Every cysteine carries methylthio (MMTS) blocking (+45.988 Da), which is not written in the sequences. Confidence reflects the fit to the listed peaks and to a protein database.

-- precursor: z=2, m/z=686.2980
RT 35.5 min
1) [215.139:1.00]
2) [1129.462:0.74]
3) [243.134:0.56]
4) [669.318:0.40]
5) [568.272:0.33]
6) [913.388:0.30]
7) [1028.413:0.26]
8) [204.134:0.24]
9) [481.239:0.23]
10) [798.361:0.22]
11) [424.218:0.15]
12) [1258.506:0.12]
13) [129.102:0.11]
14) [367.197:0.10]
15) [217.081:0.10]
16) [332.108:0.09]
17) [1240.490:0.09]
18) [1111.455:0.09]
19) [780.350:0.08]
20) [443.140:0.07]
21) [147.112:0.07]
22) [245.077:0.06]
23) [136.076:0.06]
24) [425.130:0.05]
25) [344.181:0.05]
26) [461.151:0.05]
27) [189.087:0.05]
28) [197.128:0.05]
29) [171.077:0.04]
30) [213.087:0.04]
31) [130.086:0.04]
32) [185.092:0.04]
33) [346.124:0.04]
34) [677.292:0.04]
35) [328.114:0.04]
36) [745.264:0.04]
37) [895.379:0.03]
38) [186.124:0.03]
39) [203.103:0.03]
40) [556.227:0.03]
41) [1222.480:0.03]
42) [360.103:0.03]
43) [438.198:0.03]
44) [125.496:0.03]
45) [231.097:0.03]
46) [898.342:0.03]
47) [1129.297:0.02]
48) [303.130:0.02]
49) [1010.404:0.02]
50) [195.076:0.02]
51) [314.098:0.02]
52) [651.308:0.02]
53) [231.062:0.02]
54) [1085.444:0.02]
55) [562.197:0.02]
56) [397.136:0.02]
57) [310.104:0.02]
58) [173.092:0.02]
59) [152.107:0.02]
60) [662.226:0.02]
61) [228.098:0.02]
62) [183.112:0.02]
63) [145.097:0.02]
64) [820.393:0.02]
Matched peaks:
- a2, 215.14
- y11, 1129.46
- b2, 243.13
- y7, 669.32
- y6, 568.27
- y9, 913.39
- y10, 1028.41
- y2, 204.13
- y5, 481.24
- y8, 798.36
- y4, 424.22
- y12, 1258.51
- y1-18, 129.10
- y3, 367.20
- TD internal, 217.08
- TDD internal, 332.11
- y12-18, 1240.49
- y11-18, 1111.46
- y8-18, 780.35
- y1, 147.11
- DE internal, 245.08
- Imm-Y, 136.08
- b3, 344.18
- ETDD internal, 461.15
- TS internal, 189.09
- TS-18 internal, 171.08
- ET-18 internal, 213.09
- y1-17, 130.09
- ETD internal, 346.12
- parent-18(2+), 677.29
- ETD-18 internal, 328.11
- y9-18, 895.38
- y2-18, 186.12
- ET-28 internal, 203.10
- b5-18, 556.23
- DDE internal, 360.10
- ET internal, 231.10
- TSGG internal, 303.13
- y10-18, 1010.40
- TDD-18 internal, 314.10
- y7-18, 651.31
- DD internal, 231.06
Peptide: LETDDETSGGYGK 99%
Modified residues: none | Molecular formula: C56H86N14O26 | Precursor mass error: -1.7 ppm | From protein: Uncharacterized protein (AXG93_1998s1250, A0A176VPV7) | Precursor neutral mass: 1370.581 Da | Residues the ladder does not order: none

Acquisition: Sample: Marchantia polymorpha. The digest was prepared with trypsin. Instrument: Orbitrap Exploris 480 (fragmentation by HCD).